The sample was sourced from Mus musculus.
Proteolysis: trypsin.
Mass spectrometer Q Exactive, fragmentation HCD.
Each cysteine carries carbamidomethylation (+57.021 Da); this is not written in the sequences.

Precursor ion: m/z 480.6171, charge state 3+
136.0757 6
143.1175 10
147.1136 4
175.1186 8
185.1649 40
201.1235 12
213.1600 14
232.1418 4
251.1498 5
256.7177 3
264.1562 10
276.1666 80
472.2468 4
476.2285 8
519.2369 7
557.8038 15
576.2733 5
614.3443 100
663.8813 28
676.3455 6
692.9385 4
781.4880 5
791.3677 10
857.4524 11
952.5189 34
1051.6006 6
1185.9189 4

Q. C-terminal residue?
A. The residue is arginine (R).

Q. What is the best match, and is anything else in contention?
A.
1. IVLTRPAIQGDTR [0.99]

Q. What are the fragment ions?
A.
- y(1), 175.1186
- a(2), 185.1649
- b(2), 213.1600
- y(2), 276.1666
- y(10)^2+, 557.8038
- y(5), 576.2733
- y(11)^2+, 614.3443
- y(12)^2+, 663.8813
- y(8), 857.4524

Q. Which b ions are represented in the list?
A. b2.